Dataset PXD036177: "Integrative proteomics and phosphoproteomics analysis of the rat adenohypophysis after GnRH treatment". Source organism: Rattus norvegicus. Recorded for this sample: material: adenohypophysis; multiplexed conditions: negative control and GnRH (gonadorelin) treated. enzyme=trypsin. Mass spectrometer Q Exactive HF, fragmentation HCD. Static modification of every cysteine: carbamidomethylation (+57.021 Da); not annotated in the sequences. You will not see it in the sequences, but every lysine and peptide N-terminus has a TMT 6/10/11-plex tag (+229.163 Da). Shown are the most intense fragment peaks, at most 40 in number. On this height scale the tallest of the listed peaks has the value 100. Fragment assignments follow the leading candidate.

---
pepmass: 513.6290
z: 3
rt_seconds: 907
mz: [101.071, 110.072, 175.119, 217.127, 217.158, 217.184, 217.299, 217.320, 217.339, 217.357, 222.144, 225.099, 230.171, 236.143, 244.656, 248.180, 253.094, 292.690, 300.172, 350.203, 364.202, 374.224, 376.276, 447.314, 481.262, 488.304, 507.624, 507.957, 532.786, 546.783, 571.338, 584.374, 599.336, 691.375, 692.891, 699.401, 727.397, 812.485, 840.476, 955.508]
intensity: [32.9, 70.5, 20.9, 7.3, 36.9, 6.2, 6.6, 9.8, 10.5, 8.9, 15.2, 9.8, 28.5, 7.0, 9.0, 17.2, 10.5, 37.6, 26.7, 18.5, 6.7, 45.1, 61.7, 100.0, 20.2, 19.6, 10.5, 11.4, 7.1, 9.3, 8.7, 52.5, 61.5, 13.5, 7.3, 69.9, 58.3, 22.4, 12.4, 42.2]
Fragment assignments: 376.276 y1 +K | 447.314 y2 +A | 584.374 y3 +H | 292.690 y3++ | 699.401 y4 +D | 350.203 y4++ | 812.485 y5 +I | 374.224 b2 +GS | 599.336 b4 +PQ | 727.397 b5 +Q | 840.476 b6 +I | 955.508 b7 +D | 546.783 b8++ +H | 571.338 a4 | 507.624 prec-H2O+++ | 507.957 prec-NH3+++ | 225.099 internal DH-CO | 253.094 internal DH | 101.071 imm Q | 110.072 imm H | 230.171 whole tag
Top hit: GSPQQIDHAK
ID confidence: almost certain
Modifications: only the fixed ones
Formula: C61[13C]8H113N17[15N]2O20
Monoisotopic mass: 1537.8618 Da
Mass error: +2.2 ppm
Share of listed intensity explained: 75%
Cleavages seen: 7 of 9
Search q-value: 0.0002
Protein's organism: Rattus norvegicus
Order taken from the database: G1-S2, P3-Q4